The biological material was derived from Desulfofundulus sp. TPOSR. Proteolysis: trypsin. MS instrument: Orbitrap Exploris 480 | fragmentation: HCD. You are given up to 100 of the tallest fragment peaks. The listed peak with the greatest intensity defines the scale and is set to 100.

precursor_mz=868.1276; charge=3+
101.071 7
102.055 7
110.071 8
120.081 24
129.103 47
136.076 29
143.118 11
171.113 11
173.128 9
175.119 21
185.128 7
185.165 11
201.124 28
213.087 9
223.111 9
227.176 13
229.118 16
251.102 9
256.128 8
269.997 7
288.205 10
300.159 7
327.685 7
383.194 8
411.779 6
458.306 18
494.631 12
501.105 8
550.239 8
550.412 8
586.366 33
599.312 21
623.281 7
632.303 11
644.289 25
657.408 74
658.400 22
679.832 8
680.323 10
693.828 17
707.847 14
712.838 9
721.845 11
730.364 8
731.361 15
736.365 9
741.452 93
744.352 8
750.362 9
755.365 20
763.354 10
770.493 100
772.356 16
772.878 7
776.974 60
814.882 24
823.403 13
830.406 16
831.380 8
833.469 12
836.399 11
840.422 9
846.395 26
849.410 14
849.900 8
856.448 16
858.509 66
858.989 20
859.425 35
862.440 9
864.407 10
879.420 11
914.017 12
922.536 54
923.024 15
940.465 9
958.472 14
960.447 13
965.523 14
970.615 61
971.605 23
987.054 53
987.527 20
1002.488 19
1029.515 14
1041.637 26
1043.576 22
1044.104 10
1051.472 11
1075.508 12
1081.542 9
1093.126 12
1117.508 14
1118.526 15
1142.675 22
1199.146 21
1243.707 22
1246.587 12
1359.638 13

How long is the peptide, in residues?
26 residues long.

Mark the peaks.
{"101.07": "immonium Q", "102.06": "a1", "175.12": "y1", "201.12": "a2", "229.12": "b2", "300.16": "b3", "383.19": "b4-H2O", "458.31": "y4", "586.37": "y5", "657.41": "y6", "680.32": "b14²⁺", "721.85": "b15-H2O²⁺", "770.49": "y7", "772.36": "b16-H2O²⁺", "859.43": "b8", "862.44": "precursor-NH3³⁺", "940.47": "b9-H2O", "958.47": "b9", "970.62": "y9", "1029.52": "b10", "1041.64": "y10", "1142.68": "y11", "1359.64": "b14"}

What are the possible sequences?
{"EVATKTNDVAGDGTTTATVLAQAIVR": 0.90}
Further peaks fit a co-eluting peptide: ILNPAKTPPFYIEDGVDVDENVR [z=3] - b2 227.18, y5 632.30, y7 846.40, y9 1002.49, y10 1117.51